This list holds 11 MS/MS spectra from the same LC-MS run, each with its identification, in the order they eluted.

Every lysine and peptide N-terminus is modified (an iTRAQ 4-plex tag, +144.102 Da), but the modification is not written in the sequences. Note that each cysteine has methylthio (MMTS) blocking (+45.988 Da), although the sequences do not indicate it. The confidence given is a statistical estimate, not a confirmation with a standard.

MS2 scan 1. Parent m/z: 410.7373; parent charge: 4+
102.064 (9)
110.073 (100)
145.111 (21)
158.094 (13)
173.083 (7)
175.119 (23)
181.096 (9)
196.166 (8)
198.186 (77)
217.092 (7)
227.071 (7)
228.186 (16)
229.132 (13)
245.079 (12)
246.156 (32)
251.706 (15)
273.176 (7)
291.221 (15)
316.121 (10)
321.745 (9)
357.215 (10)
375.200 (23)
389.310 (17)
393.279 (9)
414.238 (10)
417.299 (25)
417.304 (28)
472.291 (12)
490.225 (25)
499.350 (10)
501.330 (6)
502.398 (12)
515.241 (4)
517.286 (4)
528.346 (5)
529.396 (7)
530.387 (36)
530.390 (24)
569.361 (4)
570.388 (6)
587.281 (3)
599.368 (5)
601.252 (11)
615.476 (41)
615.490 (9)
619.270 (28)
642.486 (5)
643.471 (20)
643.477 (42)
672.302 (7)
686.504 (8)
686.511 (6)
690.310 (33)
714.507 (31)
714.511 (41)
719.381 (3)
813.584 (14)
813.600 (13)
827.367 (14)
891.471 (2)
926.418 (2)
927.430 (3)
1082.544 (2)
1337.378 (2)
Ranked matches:
#1 KLIAVHAEDEAR (firm, 99%)
Calculated monoisotopic mass: 1638.9297 Da | Precursor error: -5.8 ppm | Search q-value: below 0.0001 | Order not shown by the fragments: none
Fragment ions: 110.073 is imm H; 158.094 is y_1-NH3; 175.119 is y_1; 229.132 is y_2-NH3; 245.079 is internal-ED; 246.156 is y_2; 375.200 is y_3; 389.310 is a_1; 417.304 is b_1; 490.225 is y_4; 502.398 is a_2; 530.390 is b_2; 601.252 is y_5-H2O; 615.476 is a_3; 619.270 is y_5; 643.477 is b_3; 672.302 is y_6-H2O; 686.511 is a_4; 690.310 is y_6; 714.511 is b_4; 813.584 is b_5; 827.367 is y_7; 926.418 is y_8

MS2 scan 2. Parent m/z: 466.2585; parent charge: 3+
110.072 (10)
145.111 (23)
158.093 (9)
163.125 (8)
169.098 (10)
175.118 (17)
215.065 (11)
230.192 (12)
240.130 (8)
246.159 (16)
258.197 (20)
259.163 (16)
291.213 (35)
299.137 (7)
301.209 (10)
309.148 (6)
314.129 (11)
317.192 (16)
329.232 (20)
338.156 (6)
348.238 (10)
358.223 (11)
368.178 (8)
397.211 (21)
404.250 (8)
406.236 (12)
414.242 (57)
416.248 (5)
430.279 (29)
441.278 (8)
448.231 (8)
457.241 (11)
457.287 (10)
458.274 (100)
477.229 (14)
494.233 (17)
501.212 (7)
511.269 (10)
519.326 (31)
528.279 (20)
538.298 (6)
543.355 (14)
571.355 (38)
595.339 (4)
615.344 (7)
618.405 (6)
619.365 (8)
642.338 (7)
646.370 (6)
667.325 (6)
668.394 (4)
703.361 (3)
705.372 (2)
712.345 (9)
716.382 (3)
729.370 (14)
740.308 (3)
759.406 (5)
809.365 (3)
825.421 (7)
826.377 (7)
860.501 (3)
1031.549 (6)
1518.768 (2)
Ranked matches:
#1 IAELPSNNPAAR (firm, 99%)
Calculated monoisotopic mass: 1395.7592 Da | Precursor error: -4.0 ppm | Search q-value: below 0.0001 | Order not shown by the fragments: none
Fragment ions: 145.111 is cleaved tag; 158.093 is y_1-NH3; 169.098 is internal-PA; 175.118 is y_1; 246.159 is y_2; 258.197 is b_1; 299.137 is internal-PSN; 317.192 is y_3; 329.232 is b_2; 414.242 is y_4; 430.279 is a_3; 458.274 is b_3; 511.269 is y_5-NH3; 528.279 is y_5; 571.355 is b_4; 642.338 is y_6; 712.345 is y_7-NH3; 729.370 is y_7

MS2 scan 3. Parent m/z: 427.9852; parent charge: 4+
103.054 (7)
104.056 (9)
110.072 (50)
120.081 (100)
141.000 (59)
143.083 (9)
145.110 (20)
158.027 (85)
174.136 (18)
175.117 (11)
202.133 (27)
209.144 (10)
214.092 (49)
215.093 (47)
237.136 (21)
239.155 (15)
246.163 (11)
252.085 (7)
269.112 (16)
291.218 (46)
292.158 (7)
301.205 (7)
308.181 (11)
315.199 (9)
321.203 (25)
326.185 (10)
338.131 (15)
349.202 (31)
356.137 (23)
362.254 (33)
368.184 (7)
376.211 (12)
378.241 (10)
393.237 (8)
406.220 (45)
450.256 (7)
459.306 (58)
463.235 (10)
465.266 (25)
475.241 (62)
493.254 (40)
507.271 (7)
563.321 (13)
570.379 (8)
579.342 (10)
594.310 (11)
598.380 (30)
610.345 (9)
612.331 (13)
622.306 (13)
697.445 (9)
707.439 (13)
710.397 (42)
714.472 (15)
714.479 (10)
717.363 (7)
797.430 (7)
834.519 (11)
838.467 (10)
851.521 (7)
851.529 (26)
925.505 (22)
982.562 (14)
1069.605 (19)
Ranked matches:
#1 GFGSFSMHVRPAK (firm, 99%)
Calculated monoisotopic mass: 1707.9123 Da | Precursor error: -0.3 ppm | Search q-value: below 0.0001 | Order not shown by the fragments: V9-R10
Fragment ions: 110.072 is imm H; 120.081 is imm F; 145.110 is cleaved tag; 174.136 is a_1; 202.133 is b_1; 237.136 is internal-HV; 291.218 is y_1; 321.203 is a_2; 338.131 is internal-SMH-H2O; 349.202 is b_2; 356.137 is internal-SMH; 362.254 is y_2; 393.237 is internal-HVR; 406.220 is b_3; 459.306 is y_3; 475.241 is b_4-H2O; 493.254 is b_4; 598.380 is y_4-NH3; 622.306 is b_5-H2O; 697.445 is y_5-NH3; 714.472 is y_5; 834.519 is y_6-NH3; 851.529 is y_6; 982.562 is y_7; 1069.605 is y_8

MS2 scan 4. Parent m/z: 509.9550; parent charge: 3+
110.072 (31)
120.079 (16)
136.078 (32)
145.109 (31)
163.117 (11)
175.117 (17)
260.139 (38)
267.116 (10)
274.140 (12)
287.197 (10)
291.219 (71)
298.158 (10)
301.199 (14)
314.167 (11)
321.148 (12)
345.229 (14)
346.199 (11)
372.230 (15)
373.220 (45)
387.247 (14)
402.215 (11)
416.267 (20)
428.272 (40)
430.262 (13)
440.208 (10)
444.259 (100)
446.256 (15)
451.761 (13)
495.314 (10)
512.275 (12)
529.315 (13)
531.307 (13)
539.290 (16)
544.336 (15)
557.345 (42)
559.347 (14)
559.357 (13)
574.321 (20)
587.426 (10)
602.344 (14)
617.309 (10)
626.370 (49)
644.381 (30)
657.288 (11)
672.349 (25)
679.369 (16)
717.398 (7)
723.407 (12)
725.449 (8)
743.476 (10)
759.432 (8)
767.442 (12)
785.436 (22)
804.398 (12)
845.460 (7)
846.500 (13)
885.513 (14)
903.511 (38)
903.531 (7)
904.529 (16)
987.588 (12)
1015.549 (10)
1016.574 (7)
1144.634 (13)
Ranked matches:
#1 DLAISVLDEHK (firm, 99%)
Calculated monoisotopic mass: 1526.8548 Da | Precursor error: -7.6 ppm | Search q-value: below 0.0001 | Order not shown by the fragments: D8-E9
Fragment ions: 110.072 is imm H; 145.109 is cleaved tag; 260.139 is b_1; 291.219 is y_1; 345.229 is a_2; 373.220 is b_2; 416.267 is a_3; 428.272 is y_2; 444.259 is b_3; 557.345 is b_4; 626.370 is b_5-H2O; 644.381 is b_5; 672.349 is y_4; 725.449 is b_6-H2O; 785.436 is y_5

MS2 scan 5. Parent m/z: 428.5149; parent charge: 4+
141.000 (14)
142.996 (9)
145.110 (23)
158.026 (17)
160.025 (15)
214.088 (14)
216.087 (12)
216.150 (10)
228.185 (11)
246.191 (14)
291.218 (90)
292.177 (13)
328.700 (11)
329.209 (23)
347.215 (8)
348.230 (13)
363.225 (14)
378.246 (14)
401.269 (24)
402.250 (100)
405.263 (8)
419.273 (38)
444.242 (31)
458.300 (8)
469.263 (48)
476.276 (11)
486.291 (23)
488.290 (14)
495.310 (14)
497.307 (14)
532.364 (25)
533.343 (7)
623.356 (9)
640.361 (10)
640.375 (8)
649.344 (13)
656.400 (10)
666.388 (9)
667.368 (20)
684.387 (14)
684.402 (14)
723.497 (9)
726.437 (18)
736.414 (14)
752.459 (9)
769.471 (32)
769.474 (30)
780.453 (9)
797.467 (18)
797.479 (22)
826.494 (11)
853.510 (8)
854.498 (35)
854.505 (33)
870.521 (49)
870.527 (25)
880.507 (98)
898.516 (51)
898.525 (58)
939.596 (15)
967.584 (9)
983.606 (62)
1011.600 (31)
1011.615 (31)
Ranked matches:
#1 ANRPTLTLPALQK (firm, 99%)
Calculated monoisotopic mass: 1710.0396 Da | Precursor error: -5.3 ppm | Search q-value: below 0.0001 | Order not shown by the fragments: N2-R3, P9-A10
Fragment ions: 145.110 is cleaved tag; 216.150 is b_1; 291.218 is y_1; 292.177 is b_4++; 402.250 is y_2-NH3; 419.273 is y_2; 458.300 is a_3; 469.263 is b_3-NH3; 486.291 is b_3; 497.307 is b_8-H2O++; 532.364 is y_3; 656.400 is a_5; 666.388 is b_5-H2O; 667.368 is b_5-NH3; 684.387 is b_5; 780.453 is b_6-NH3; 797.479 is b_6; 870.527 is a_7; 880.507 is b_7-H2O; 898.525 is b_7; 1011.600 is b_8

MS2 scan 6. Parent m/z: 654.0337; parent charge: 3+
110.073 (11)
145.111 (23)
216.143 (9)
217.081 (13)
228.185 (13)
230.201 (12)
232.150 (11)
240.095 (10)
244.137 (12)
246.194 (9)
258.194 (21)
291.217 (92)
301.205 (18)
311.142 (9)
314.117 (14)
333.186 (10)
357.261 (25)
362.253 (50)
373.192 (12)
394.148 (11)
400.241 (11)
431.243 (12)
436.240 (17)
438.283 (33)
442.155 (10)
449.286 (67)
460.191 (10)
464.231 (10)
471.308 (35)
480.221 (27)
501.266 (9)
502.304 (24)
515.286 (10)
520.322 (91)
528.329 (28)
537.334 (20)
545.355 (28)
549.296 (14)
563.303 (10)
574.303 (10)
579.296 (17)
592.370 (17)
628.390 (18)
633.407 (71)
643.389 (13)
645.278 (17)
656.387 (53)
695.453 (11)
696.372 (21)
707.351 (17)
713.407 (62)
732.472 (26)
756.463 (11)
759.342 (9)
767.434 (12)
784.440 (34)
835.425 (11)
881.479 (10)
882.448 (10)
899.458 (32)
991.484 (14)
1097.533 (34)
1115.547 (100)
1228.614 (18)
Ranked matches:
#1 IVNGQGADTDIVLASAK (firm, 99%)
Calculated monoisotopic mass: 1959.0880 Da | Precursor error: -4.5 ppm | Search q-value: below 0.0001 | Order not shown by the fragments: T9-D10
Fragment ions: 145.111 is cleaved tag; 216.143 is y_3-H2O++; 217.081 is internal-DT; 230.201 is a_1; 258.194 is b_1; 291.217 is y_1; 357.261 is b_2; 362.253 is y_2; 449.286 is y_3; 471.308 is b_3; 502.304 is y_4-H2O; 520.322 is y_4; 528.329 is b_4; 628.390 is a_5; 633.407 is y_5; 656.387 is b_5; 696.372 is b_6-NH3; 713.407 is b_6; 732.472 is y_6; 784.440 is b_7; 882.448 is b_8-NH3; 899.458 is b_8; 1097.533 is b_10-H2O; 1115.547 is b_10; 1228.614 is b_11

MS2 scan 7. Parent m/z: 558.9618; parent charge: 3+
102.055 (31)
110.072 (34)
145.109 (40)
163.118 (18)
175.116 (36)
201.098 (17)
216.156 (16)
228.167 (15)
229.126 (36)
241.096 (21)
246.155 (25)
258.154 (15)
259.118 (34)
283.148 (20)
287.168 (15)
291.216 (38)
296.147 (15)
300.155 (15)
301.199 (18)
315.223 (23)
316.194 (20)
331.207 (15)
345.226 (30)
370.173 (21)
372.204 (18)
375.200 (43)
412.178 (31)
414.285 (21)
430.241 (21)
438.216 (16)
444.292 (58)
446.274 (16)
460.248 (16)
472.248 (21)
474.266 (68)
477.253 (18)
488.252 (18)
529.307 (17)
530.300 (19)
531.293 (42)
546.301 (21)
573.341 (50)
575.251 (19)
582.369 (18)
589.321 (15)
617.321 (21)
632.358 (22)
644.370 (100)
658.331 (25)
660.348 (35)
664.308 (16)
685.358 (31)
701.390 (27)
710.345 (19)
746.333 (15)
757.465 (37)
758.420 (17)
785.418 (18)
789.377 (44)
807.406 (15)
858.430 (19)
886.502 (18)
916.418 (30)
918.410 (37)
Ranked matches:
#1 TEVGEEEIAEVVAR (firm, 99%)
Calculated monoisotopic mass: 1673.8594 Da | Precursor error: +2.5 ppm | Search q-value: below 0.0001 | Order not shown by the fragments: V12-A13
Fragment ions: 102.055 is imm E; 145.109 is cleaved tag; 175.116 is y_1; 229.126 is y_2-NH3; 246.155 is b_1; 287.168 is y_5++; 300.155 is internal-AEV; 345.226 is y_3; 375.200 is b_2; 444.292 is y_4; 446.274 is a_3; 474.266 is b_3; 531.293 is b_4; 573.341 is y_5; 644.370 is y_6; 757.465 is y_7; 789.377 is b_6; 886.502 is y_8; 918.410 is b_7

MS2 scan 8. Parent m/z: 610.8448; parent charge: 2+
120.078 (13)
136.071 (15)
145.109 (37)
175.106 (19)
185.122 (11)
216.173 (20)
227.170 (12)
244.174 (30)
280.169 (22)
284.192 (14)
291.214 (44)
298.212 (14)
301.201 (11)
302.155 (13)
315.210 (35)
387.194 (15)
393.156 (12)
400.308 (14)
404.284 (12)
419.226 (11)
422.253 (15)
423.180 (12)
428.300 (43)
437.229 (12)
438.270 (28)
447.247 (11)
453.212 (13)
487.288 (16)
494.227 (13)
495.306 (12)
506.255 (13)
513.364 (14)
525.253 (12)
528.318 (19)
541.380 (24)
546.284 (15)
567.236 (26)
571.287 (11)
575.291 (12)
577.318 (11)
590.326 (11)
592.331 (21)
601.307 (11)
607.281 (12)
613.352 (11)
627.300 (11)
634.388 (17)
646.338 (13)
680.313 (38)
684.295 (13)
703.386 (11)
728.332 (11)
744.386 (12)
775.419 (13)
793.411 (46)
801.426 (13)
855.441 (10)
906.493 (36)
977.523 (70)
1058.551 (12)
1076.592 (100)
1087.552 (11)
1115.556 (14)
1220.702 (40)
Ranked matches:
#1 VAILLCVGSR (firm, 99%)
Calculated monoisotopic mass: 1219.6903 Da | Precursor error: -12.5 ppm | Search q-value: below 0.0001 | Order not shown by the fragments: C6-R10
Fragment ions: 145.109 is cleaved tag; 244.174 is b_1; 298.212 is internal-AIL; 315.210 is b_2; 400.308 is a_3; 428.300 is b_3; 541.380 is b_4; 567.236 is y_5; 680.313 is y_6; 793.411 is y_7; 906.493 is y_8; 977.523 is y_9

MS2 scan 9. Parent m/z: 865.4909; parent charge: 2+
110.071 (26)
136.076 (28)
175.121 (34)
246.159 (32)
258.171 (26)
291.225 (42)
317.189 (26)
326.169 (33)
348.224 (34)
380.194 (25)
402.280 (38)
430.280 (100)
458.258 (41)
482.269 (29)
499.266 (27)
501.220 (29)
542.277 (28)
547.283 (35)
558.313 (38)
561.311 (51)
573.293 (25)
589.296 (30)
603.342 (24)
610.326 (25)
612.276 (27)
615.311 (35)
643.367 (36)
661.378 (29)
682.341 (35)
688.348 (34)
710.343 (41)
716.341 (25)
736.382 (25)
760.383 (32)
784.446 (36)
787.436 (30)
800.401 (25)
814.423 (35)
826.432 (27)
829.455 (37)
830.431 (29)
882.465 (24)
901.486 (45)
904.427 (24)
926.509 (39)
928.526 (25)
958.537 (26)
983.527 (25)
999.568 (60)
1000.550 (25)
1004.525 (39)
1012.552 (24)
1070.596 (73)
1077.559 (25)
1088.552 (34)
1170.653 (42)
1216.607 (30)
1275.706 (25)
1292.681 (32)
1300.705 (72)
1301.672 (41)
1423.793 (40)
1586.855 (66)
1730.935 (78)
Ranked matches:
#1 TALMVAVNLAADLQR (firm, 99%)
Calculated monoisotopic mass: 1728.9678 Da | Precursor error: -0.3 ppm | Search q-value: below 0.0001 | Order not shown by the fragments: V7-Q14
Fragment ions: 175.121 is y_1; 246.159 is b_1; 317.189 is b_2; 402.280 is a_3; 430.280 is b_3; 561.311 is b_4; 882.465 is y_8-H2O; 926.509 is b_8-H2O; 999.568 is y_9; 1070.596 is y_10; 1300.705 is y_12

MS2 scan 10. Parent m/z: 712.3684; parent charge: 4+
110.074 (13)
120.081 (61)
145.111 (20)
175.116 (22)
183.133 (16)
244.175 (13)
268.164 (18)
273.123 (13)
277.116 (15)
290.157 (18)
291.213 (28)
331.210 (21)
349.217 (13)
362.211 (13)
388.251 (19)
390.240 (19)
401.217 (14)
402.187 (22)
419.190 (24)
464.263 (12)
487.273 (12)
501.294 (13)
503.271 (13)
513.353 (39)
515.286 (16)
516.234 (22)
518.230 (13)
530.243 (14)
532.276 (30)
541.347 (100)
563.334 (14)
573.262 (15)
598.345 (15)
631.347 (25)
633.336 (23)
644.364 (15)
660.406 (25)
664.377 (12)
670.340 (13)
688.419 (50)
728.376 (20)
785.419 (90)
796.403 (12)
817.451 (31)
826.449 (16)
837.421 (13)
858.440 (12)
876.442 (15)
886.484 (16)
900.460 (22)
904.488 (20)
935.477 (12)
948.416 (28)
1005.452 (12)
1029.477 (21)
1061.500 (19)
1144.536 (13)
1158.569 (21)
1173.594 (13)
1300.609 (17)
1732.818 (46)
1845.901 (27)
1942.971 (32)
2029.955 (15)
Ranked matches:
#1 VSPLFESPLGLFDRDEDGPVLEDR (firm, 99%)
Calculated monoisotopic mass: 2845.4256 Da | Precursor error: +6.6 ppm | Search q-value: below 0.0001 | Order not shown by the fragments: P3-L4, G10-D13, R14-D15, G18-P19, E22-D23
Fragment ions: 120.081 is imm F; 145.111 is cleaved tag; 175.116 is y_1; 244.175 is b_1; 268.164 is internal-PLG; 273.123 is y_2-NH3; 331.210 is b_2; 419.190 is y_3; 513.353 is a_4; 532.276 is y_4; 541.347 is b_4; 631.347 is y_5; 688.419 is b_5; 785.419 is y_7; 817.451 is b_6; 886.484 is b_7-H2O; 900.460 is y_8; 904.488 is b_7; 1029.477 is y_9; 1144.536 is y_20-H2O++; 1300.609 is y_11; 1732.818 is y_15; 1845.901 is y_16; 1942.971 is y_17; 2029.955 is y_18

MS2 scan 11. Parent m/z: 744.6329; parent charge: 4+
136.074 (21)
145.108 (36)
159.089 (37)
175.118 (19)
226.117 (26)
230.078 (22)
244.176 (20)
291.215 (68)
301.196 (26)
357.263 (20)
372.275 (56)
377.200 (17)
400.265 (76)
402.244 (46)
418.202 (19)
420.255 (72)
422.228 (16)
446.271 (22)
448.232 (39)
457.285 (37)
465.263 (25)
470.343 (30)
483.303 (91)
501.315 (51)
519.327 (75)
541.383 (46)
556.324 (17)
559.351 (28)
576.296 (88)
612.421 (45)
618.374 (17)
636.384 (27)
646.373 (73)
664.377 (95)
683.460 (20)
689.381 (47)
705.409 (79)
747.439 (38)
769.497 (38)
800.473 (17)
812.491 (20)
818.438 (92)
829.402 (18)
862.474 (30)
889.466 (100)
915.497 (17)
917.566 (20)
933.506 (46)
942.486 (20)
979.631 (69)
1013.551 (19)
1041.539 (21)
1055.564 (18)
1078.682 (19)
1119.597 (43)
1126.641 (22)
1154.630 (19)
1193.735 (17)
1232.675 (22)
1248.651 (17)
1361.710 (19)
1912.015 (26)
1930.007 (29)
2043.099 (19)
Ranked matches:
#1 MTAQLEAVAGQIEQELSVADTSLSALR (firm, 99%)
Calculated monoisotopic mass: 2974.5403 Da | Precursor error: -12.7 ppm | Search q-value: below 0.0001 | Order not shown by the fragments: M1-T2, E6-A7, V8-Q14, S17-V18, T21-S22, S24-L26
Fragment ions: 145.108 is cleaved tag; 175.118 is y_1; 377.200 is b_2; 446.271 is y_4; 448.232 is b_3; 559.351 is y_5; 576.296 is b_4; 689.381 is b_5; 747.439 is y_7; 862.474 is y_8; 889.466 is b_7; 915.497 is y_9-H2O; 933.506 is y_9; 1041.539 is b_9-H2O; 1119.597 is y_11; 1232.675 is y_12; 1361.710 is y_13

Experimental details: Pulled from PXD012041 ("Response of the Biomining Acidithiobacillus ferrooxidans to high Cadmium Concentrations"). In terms of species, the sample is from Acidithiobacillus ferrooxidans ATCC 53993. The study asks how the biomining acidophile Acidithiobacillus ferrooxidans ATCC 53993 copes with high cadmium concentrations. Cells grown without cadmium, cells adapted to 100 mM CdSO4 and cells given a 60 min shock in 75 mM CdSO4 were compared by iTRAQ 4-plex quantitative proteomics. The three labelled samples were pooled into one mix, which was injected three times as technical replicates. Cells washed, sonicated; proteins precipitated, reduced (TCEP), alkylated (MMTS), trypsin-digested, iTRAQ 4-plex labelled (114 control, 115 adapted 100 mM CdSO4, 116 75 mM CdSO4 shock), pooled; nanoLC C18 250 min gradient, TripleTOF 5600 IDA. Conditions of this sample: strain: ATCC 53993; material: cells; itraq mix: control (114), adapted to 100 mM CdSO4 (115), 60 min shock in 75 mM CdSO4 (116). Digest: trypsin. Instrument of acquisition: TripleTOF 5600.